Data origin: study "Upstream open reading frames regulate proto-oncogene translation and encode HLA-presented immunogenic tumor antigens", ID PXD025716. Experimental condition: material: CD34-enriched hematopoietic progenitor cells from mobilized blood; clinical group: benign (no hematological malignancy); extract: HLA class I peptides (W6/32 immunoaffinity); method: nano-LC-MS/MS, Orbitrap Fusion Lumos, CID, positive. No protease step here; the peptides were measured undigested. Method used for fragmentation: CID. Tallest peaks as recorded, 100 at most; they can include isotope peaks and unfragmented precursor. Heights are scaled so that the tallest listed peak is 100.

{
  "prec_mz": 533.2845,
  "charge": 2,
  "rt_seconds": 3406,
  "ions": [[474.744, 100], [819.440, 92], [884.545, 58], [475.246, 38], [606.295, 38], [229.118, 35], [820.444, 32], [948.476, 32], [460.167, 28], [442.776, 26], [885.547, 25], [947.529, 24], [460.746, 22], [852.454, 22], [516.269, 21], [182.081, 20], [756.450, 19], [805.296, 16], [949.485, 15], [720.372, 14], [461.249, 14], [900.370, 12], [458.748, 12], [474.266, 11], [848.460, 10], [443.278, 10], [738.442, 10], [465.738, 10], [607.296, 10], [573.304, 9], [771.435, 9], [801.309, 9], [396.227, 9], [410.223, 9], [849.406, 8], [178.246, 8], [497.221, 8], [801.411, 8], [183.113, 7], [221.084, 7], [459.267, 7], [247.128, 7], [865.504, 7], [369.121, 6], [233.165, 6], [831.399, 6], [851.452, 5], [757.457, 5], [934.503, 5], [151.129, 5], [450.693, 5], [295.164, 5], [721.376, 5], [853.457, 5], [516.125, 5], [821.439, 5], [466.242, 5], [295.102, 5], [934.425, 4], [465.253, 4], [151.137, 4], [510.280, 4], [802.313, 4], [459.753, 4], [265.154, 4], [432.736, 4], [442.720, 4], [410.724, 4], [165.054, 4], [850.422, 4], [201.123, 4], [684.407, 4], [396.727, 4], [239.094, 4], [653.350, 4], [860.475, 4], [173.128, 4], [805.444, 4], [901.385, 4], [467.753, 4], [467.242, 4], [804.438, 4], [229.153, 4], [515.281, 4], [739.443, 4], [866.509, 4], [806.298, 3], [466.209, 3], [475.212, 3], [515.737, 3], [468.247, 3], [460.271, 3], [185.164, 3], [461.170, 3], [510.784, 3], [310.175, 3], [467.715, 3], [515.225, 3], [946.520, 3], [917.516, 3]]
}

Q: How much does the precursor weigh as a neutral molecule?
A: Taking the proton mass 1.00728 off the m/z and then multiplying by 2 gives 1064.554 Da.

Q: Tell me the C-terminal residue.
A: Valine, symbol V.

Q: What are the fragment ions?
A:
247.128 y2 +EV
573.304 b5
720.372 b6 +F
819.440 b7 +V
410.223 b7(2+)
948.476 b8 +E
474.744 b8(2+)
229.118 y2-H2O
465.738 b8-H2O(2+)
410.724 b7(2+)+i
466.242 b8-H2O(2+)+i
475.246 b8(2+)+i
721.376 b6+i
820.444 b7+i
949.485 b8+i

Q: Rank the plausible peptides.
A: FPKAEFVEV (near certain)